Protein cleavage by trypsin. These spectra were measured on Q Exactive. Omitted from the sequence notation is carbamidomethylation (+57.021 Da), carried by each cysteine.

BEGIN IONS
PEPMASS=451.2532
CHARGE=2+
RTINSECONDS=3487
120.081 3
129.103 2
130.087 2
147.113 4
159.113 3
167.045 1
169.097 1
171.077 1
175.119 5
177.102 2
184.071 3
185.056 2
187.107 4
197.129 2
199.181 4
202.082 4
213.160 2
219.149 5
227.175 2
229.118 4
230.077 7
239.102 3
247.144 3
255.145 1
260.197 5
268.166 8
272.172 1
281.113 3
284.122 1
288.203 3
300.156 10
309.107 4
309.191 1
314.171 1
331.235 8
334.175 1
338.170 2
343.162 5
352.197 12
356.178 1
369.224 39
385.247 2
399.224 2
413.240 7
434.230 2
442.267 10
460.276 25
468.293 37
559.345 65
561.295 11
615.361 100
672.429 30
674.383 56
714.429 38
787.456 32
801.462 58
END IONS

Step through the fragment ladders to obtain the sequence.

Precursor: m/z 451.2532; charge: 2+; neutral mass: 900.492 Da.

y-ion ladder, read starting at the C-terminus, from H2O plus a proton (19.018):
y1 147.113: +128.095 = K
y2 260.197: +113.084 = L/I
y3 331.235: +71.038 = A
y4 460.276: +129.041 = E
y5 559.345: +99.069 = V
y6 672.429: +113.084 = L/I
y7 787.456: +115.027 = D
Between the last y ion and the whole peptide (MH+): 114.04 = N

The b ions, taken from the N-terminus, build up from a proton (1.007):
b2 230.077: +229.070 = maybe D + N; order not shown
b3 343.162: +113.085 = L/I

Sequence matched: NDLVEALK (theoretical mass 900.492 Da). The mass differences alone cannot distinguish L from I.

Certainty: high
Annotation:
129.103 → y1-H2O
130.087 → y1-NH3
147.113 → y1
202.082 → a2
230.077 → b2
260.197 → y2
300.156 → int VEA
314.171 → int EAL
331.235 → y3
343.162 → b3
413.240 → int LVEA
442.267 → y4-H2O
460.276 → y4
559.345 → y5
672.429 → y6
787.456 → y7
Probably mixed in: VSVFVPPR [z=2] - y1 175.119, b2 187.107, y2 272.172, y3 369.224, y4 468.293, y5 615.361, y6 714.429, y7 801.462